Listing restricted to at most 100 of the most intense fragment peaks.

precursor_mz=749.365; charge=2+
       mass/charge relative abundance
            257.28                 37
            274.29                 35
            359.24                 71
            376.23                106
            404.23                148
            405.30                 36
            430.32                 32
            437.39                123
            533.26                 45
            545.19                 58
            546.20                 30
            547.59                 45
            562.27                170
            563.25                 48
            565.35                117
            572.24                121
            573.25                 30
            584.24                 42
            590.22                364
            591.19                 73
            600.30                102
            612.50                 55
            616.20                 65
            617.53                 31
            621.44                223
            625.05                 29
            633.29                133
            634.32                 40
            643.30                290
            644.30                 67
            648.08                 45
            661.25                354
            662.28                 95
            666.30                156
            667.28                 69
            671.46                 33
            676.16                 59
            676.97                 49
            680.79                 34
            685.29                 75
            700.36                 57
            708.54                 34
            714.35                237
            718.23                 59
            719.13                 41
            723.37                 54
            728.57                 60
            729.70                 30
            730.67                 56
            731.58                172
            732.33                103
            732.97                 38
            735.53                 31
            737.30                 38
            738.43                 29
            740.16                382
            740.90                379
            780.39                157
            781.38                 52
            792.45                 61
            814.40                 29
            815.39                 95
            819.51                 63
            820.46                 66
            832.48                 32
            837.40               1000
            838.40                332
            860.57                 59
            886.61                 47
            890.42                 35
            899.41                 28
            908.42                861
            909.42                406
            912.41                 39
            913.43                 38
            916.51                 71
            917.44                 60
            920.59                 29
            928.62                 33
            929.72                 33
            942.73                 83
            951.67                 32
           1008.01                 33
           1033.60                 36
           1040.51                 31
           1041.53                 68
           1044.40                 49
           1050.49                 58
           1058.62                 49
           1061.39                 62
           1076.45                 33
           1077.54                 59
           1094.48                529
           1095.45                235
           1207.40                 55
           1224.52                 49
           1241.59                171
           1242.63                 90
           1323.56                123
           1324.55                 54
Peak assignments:
- 274.29: y2
- 376.23: a5
- 404.23: b5
- 405.30: b5 M+1
- 437.39: y3
- 562.27: a6
- 565.35: y4
- 572.24: b6-H2O
- 590.22: b6
- 591.19: b6 M+1
- 621.44: y10(2+)
- 633.29: a7
- 643.30: b7-H2O
- 644.30: b7-H2O M+1
- 661.25: b7
- 662.28: b7 M+1
- 666.30: y5
- 667.28: y5 M+1
- 700.36: b8-H2O
- 718.23: b8
- 740.16: precursor-H2O(2+)
- 780.39: y6
- 781.38: y6 M+1
- 814.40: b9-H2O
- 815.39: b9-NH3
- 820.46: y7-NH3
- 832.48: b9
- 837.40: y7
- 838.40: y7 M+1
- 890.42: y8-H2O
- 908.42: y8
- 909.42: y8 M+1
- 1044.40: b11-NH3
- 1061.39: b11
- 1076.45: y9-H2O
- 1077.54: y9-NH3
- 1094.48: y9
- 1095.45: y9 M+1
- 1207.40: b12-NH3
- 1241.59: y10
- 1242.63: y10 M+1
- 1323.56: b13
- 1324.55: b13 M+1
Plausible peptides:
1) GAGAFWAGNTQYVR [secure]
Mods: none | Formula: C68H96N20O19 | Cleavages seen: 10 of 13 | Protein: Methyltransferase FkbM domain-containing protein (CGI_10006333, K1PVI5) | Species: Magallana gigas | Observed mass: 1496.715 Da | Stretches of unproven order: G1-A4

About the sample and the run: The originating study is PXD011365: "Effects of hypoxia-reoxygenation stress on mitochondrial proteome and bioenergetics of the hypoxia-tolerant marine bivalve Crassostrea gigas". Origin (species): Magallana gigas. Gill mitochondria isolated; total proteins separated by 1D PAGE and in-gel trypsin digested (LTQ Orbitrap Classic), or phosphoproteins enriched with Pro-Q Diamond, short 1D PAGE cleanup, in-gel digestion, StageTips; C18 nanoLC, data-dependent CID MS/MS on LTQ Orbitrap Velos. Experimental condition: material: gill mitochondria; extract: phosphoprotein-enriched mitochondrial proteins. Digestion: trypsin. Fragment m/z values are accurate only to about 0.5.